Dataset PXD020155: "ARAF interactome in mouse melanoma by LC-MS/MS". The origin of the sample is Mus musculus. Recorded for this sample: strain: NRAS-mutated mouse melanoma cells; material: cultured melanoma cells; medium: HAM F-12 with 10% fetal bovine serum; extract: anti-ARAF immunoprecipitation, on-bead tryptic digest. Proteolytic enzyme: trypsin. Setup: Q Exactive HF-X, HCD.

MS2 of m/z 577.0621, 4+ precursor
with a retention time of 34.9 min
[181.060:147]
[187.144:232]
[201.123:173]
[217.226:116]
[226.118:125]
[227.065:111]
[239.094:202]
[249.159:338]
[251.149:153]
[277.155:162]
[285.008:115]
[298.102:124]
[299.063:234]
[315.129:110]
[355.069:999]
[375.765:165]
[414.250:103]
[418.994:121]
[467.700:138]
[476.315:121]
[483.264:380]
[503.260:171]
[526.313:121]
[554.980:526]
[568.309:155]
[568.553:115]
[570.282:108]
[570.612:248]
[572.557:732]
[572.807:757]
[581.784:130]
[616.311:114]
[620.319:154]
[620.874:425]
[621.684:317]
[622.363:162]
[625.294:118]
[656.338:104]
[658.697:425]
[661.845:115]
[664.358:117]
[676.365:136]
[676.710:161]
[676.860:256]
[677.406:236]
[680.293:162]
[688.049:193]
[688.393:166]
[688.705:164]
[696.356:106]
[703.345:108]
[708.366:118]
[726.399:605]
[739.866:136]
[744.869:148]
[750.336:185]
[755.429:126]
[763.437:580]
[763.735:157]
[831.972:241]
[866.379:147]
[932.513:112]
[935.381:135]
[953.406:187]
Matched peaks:
y10++	620.874
y10+++	414.250
y11++ +I	677.406
y13++ +GD	763.437
y14++ +H	831.972
y14+++	554.980
y16+++ +SL	621.684
y18+++ +AQ	688.049
y19+++ +D	726.399
b3 +QDA	315.129
b11++	581.784
b2-NH3	227.065
b3-NH3	298.102
b6-H2O	625.294
b9-NH3	935.381
b9-H2O++	467.700
precursor-H2O++++	572.557
precursor-NH3++++	572.807
Potential peptides:
* QDAQSLHGDIPQKQREITLK (90%)
Precursor error: +0.3 ppm
Bond coverage: 9 of 19
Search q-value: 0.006
Protein match: Nucleolar RNA helicase 2 (Ddx21, Q9JIK5)
Species: Mus musculus